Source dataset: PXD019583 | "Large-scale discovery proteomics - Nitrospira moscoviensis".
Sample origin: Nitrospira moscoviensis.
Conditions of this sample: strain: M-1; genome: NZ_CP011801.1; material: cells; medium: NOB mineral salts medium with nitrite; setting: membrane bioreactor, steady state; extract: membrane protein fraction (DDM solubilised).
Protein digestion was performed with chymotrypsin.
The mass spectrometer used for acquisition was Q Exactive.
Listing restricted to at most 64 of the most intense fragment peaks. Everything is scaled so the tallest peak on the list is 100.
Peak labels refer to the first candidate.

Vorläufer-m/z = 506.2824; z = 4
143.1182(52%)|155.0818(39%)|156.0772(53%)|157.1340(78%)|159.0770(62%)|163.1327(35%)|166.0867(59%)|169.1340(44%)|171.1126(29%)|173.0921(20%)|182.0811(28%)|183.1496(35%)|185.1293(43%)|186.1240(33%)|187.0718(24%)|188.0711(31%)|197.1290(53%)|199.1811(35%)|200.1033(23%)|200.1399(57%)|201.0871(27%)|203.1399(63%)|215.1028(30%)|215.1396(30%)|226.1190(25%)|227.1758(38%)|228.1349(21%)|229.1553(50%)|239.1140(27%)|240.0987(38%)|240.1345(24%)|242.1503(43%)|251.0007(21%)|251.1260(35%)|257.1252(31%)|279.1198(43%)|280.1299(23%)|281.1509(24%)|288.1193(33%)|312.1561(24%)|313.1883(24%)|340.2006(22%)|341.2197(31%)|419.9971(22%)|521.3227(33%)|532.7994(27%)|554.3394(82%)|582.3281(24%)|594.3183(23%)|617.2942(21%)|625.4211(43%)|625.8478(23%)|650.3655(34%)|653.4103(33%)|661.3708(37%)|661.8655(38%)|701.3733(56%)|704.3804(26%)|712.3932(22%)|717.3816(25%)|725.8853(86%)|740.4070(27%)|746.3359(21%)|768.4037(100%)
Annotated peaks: 203.14 y(2) +AL; 701.37 y(6); 200.14 b(2) +AK; 521.32 b(5) +AIH; 650.37 b(6) +E; 532.80 b(10)++; 582.33 b(11)++ +V; 625.85 b(12)++ +S; 661.37 b(13)++ +A; 725.89 b(14)++ +E; 185.13 y(2)-H2O; 313.19 y(3)-H2O; 717.38 b(14)-NH3++
Suggested sequence: AKAIHEKSQAVSAEIQQAL (confidence 99%)
Modifications: none | Theoretical neutral mass: 2021.0906 Da | Precursor mass error: +4.9 ppm | Cleavages seen: 9 of 18 | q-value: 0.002 | Protein match: DUF4398 domain-containing protein (NITMOv2_0279, A0A0K2G6Y9) | Position in protein: 174-192 | Cleavage: one end was not made by the enzyme